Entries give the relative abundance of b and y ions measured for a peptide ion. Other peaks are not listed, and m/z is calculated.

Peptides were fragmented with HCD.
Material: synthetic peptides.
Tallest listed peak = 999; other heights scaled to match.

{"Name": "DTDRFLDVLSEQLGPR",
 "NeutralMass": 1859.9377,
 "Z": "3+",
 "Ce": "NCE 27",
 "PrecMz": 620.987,
 "masses": [175.119, 217.082, 272.172, 285.672, 329.193, 393.709, 432.198, 442.277, 481.733, 538.275, 570.336, 581.791, 699.378, 748.362, 786.410, 795.394, 863.389, 899.495, 962.458, 1075.542, 1162.574, 1291.616],
 "heights": [240, 160, 240, 40, 769, 70, 130, 380, 180, 110, 270, 90, 270, 100, 999, 60, 589, 280, 769, 370, 90, 80],
 "annotation": ["y1", "b2", "y2", "y5++", "y3", "y7++", "b7++", "y4", "b8++", "b9++", "y5", "b10++", "y6", "b6", "y7", "b14++", "b7", "y8", "b8", "b9", "b10", "b11"]}

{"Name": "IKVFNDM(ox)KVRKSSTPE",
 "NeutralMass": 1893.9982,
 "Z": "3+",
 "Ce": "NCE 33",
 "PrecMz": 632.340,
 "masses": [148.060, 242.186, 245.113, 341.255, 346.161, 546.299, 589.814, 647.327, 648.320, 704.348, 717.393, 775.430, 777.883, 804.421, 825.953, 827.417, 891.464, 903.489, 1031.584],
 "heights": [80, 250, 999, 150, 40, 20, 80, 40, 30, 110, 40, 30, 440, 90, 100, 859, 140, 20, 30],
 "annotation": ["y1", "b2", "y2", "b3", "y3", "b9++", "y10++", "y11++", "y6", "y12++", "b6", "b13++", "y13++", "y7", "b14++", "y14++", "y15++", "y8", "y9"]}

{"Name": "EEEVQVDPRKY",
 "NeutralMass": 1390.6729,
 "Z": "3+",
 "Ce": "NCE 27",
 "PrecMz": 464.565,
 "masses": [182.081, 259.092, 282.169, 310.176, 339.682, 388.135, 389.216, 453.246, 487.203, 502.780, 563.330, 567.301, 615.262, 631.822, 678.357, 777.425, 905.484],
 "heights": [80, 50, 999, 40, 170, 20, 370, 869, 20, 669, 589, 759, 10, 80, 120, 110, 40],
 "annotation": ["y1", "b2", "y4++", "y2", "y5++", "b3", "y6++", "y7++", "b4", "y8++", "y4", "y9++", "b5", "y10++", "y5", "y6", "y7"]}

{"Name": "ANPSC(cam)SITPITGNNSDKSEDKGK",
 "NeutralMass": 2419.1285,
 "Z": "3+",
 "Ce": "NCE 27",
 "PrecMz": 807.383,
 "masses": [147.113, 186.087, 332.229, 690.323, 795.392, 845.916, 902.458, 945.974, 1025.989, 1069.505, 1109.008, 1118.031],
 "heights": [166, 333, 83, 166, 999, 999, 250, 750, 583, 333, 83, 833],
 "annotation": ["y1", "b2", "y3", "y13++", "y15++", "y16++", "y17++", "y18++", "y19++", "y20++", "b21++", "y21++"]}

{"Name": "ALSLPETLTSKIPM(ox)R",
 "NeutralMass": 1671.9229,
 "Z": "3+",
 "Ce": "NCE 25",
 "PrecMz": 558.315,
 "masses": [185.128, 272.160, 385.245, 419.207, 531.802, 532.291, 596.324, 644.850, 701.392, 744.908, 747.418, 801.450, 848.466],
 "heights": [220, 100, 20, 40, 20, 30, 10, 919, 110, 999, 10, 10, 10],
 "annotation": ["b2", "b3", "b4", "y3", "y9++", "y4", "y10++", "y11++", "y12++", "y13++", "y6", "y14++", "y7"]}

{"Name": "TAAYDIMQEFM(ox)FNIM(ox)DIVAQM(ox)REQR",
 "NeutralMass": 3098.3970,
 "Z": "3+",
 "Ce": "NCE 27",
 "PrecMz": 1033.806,
 "masses": [173.092, 175.119, 244.129, 303.178, 407.193, 467.730, 517.264, 522.219, 573.806, 631.320, 635.304, 704.837, 735.357, 761.379, 766.344, 818.401, 891.935, 894.403, 934.452, 965.453, 1023.445, 1038.987, 1103.508, 1146.605, 1167.537, 1233.058, 1289.600, 1347.113],
 "heights": [654, 73, 999, 145, 127, 127, 73, 654, 54, 54, 381, 54, 73, 73, 91, 127, 218, 109, 109, 272, 109, 527, 563, 127, 527, 763, 309, 272],
 "annotation": ["b2", "y1", "b3", "y2", "b4", "y7++", "y8++", "b5", "y9++", "y10++", "b6", "y11++", "y5", "y12++", "b7", "y13++", "y14++", "b8", "y7", "y15++", "b9", "y16++", "y17++", "y9", "y18++", "y19++", "y20++", "y21++"]}

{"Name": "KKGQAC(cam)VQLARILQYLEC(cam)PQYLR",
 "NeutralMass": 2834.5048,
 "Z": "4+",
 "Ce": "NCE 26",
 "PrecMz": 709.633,
 "masses": [129.102, 175.119, 288.203, 337.176, 338.692, 386.710, 418.708, 450.740, 451.266, 451.931, 483.229, 489.626, 507.282, 513.314, 532.312, 539.771, 542.800, 579.325, 586.666, 620.851, 621.303, 624.361, 667.375, 676.378, 677.393, 720.719, 733.935, 772.413, 797.964, 836.408, 876.467, 879.496, 911.985, 936.038, 965.451, 968.527, 1000.559, 1032.557, 1078.535, 1080.574, 1082.091, 1241.598],
 "heights": [30, 50, 50, 20, 350, 40, 270, 60, 90, 20, 30, 30, 40, 10, 390, 30, 10, 70, 300, 20, 20, 80, 130, 999, 370, 30, 170, 20, 699, 430, 10, 909, 50, 300, 420, 80, 450, 60, 50, 100, 40, 20],
 "annotation": ["b2++", "y1", "y2", "b6++", "y5++", "b7++", "y6++", "b8++", "y3", "b12+++", "y7++", "b13+++", "b9++", "b5", "b14+++", "y8++", "b10++", "y4", "b15+++", "b11++", "y9++", "b16+++", "b17+++", "y5", "b12++", "b18+++", "b13++", "b7", "b14++", "y6", "y13++", "b15++", "y14++", "b16++", "y7", "y15++", "b17++", "y16++", "y8", "b18++", "y17++", "y9"]}

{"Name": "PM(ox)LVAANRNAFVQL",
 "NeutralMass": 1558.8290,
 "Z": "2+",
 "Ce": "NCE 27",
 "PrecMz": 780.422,
 "masses": [132.102, 245.095, 260.160, 358.180, 359.229, 457.248, 492.258, 506.297, 527.777, 528.285, 577.334, 599.322, 601.311, 650.845, 713.365, 714.874, 847.478, 869.466, 961.521, 983.509, 1032.558, 1054.546, 1103.596, 1201.615, 1202.664, 1300.683, 1315.748, 1462.783],
 "heights": [20, 999, 629, 679, 200, 460, 50, 60, 340, 240, 20, 70, 659, 619, 30, 689, 50, 30, 120, 40, 230, 120, 569, 250, 320, 470, 360, 20],
 "annotation": ["y1", "b2", "y2", "b3", "y3", "b4", "b9++", "y4", "b10++", "b5", "y5", "b6", "b11++", "b12++", "b7", "b13++", "y7", "b8", "y8", "b9", "y9", "b10", "y10", "b11", "y11", "b12", "y12", "y13"]}

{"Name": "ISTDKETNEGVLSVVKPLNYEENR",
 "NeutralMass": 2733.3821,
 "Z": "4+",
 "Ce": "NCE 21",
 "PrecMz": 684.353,
 "masses": [201.123, 289.162, 355.659, 418.204, 509.738, 517.749, 520.951, 538.249, 545.293, 547.247, 553.974, 581.796, 587.783, 631.330, 644.325, 674.336, 680.865, 687.841, 710.310, 724.381, 773.404, 780.923, 811.747, 830.457, 845.429, 858.968, 874.440, 889.426, 923.489, 1013.047, 1018.469, 1034.490, 1075.490, 1174.559],
 "heights": [100, 10, 20, 30, 40, 30, 140, 210, 10, 30, 10, 60, 300, 330, 140, 20, 310, 60, 30, 999, 20, 879, 20, 60, 160, 120, 150, 20, 20, 20, 30, 80, 160, 160],
 "annotation": ["b2", "y2", "y5++", "y3", "b9++", "y8++", "y13+++", "b10++", "b5", "y4", "y14+++", "y9++", "b11++", "y10++", "b12++", "b6", "y11++", "b13++", "y5", "y12++", "y20+++", "y13++", "y21+++", "y14++", "y22+++", "y15++", "y23+++", "b8", "y16++", "b19++", "b9", "y8", "b10", "b11"]}

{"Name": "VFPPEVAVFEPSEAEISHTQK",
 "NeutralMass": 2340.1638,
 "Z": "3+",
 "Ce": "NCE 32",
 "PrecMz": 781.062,
 "masses": [147.113, 247.144, 275.171, 357.201, 376.219, 457.241, 513.278, 521.762, 600.310, 613.804, 678.326, 713.394, 740.398, 751.860, 836.912, 842.437, 886.447, 913.474, 999.494, 1042.516, 1048.021, 1129.548, 1226.601, 1355.644, 1502.712],
 "heights": [133, 320, 53, 67, 200, 120, 253, 40, 559, 999, 120, 466, 533, 67, 53, 386, 53, 480, 120, 213, 466, 240, 613, 120, 67],
 "annotation": ["y1", "b2", "y2", "y6++", "y3", "y8++", "y4", "y9++", "y5", "y11++", "y12++", "y6", "b7", "y13++", "y15++", "y7", "y16++", "y8", "y18++", "y9", "y19++", "y10", "y11", "y12", "y13"]}

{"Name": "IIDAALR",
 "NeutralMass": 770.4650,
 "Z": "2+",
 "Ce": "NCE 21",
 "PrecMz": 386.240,
 "masses": [175.119, 227.175, 329.698, 342.202, 359.240, 430.277, 545.304, 658.388],
 "heights": [10, 160, 20, 20, 30, 90, 999, 170],
 "annotation": ["y1", "b2", "y6++", "b3", "y3", "y4", "y5", "y6"]}

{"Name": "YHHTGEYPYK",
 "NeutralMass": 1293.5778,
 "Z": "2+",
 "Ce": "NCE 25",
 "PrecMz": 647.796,
 "masses": [147.113, 301.130, 310.176, 407.229, 438.188, 497.735, 539.236, 566.265, 570.292, 574.743, 699.335, 725.300, 756.356, 857.404, 888.363, 994.463, 1148.480],
 "heights": [70, 999, 40, 170, 210, 160, 50, 270, 110, 20, 30, 80, 110, 220, 160, 919, 70],
 "annotation": ["y1", "b2", "y2", "y3", "b3", "y8++", "b4", "y9++", "y4", "b9++", "y5", "b6", "y6", "y7", "b7", "y8", "b9"]}

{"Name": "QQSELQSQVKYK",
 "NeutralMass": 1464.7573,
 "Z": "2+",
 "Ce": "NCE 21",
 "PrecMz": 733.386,
 "masses": [147.113, 257.124, 310.176, 438.271, 605.327, 660.333, 669.357, 714.342, 752.430, 880.489, 993.573, 1028.501, 1209.647],
 "heights": [100, 739, 470, 380, 160, 480, 160, 120, 579, 390, 330, 140, 999],
 "annotation": ["y1", "b2", "y2", "y3", "y10++", "b11++", "y11++", "b6", "y6", "y7", "y8", "b9", "y10"]}

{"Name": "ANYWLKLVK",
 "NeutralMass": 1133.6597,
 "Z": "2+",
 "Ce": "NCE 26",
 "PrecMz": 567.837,
 "masses": [147.113, 186.087, 246.181, 349.151, 359.265, 393.765, 475.297, 487.360, 532.319, 535.230, 600.444, 648.314, 776.409, 786.524, 889.493, 949.587, 988.561, 1063.630],
 "heights": [589, 789, 230, 390, 240, 40, 929, 290, 579, 170, 619, 160, 60, 999, 370, 799, 410, 30],
 "annotation": ["y1", "b2", "y2", "b3", "y3", "y6++", "y7++", "y4", "y8++", "b4", "y5", "b5", "b6", "y6", "b7", "y7", "b8", "y8"]}